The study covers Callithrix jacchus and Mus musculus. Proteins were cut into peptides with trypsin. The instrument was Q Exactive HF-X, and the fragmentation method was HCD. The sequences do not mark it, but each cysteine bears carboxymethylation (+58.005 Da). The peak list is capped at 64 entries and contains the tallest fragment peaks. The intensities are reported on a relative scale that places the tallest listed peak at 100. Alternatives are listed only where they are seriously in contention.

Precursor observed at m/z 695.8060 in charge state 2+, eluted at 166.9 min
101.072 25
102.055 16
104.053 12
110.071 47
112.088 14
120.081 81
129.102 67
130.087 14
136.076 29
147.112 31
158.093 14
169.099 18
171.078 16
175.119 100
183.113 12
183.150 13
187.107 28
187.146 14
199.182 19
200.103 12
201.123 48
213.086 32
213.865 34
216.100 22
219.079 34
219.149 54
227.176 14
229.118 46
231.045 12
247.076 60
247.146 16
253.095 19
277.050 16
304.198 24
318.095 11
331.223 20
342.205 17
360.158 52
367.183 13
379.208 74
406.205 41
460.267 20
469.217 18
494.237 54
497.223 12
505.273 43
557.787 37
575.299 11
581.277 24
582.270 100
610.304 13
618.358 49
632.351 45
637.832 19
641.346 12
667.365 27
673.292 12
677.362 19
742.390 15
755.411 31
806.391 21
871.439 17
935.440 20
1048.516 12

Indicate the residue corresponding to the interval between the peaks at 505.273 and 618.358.
The peaks are 113.085 apart, matching leucine or isoleucine (L/I) with residue mass 113.084.

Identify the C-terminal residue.
Residue: arginine (R).

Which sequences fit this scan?
CDPDFHLVGSSR (prob. 0.99)

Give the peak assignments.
{"H immonium": 110.071, "R-NH3 immonium": 112.088, "F immonium": 120.081, "y1-NH3": 158.093, "y1": 175.119, "b2": 277.050, "internal-PDF": 360.158, "y4": 406.205, "y5": 505.273, "y10^2+": 557.787, "y6": 618.358, "y7": 755.411}

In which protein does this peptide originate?
Gamma-aminobutyric acid type B receptor subunit 1 (Gabbr1, Q9WV18, Mus musculus), residues 130 to 141 (not unique: other genes encoding it, 1).

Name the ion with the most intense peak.
At m/z 175.119 the ion is y1, which denotes the last residue (R), charge 1+.

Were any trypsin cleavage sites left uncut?
No.

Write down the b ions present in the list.
b2.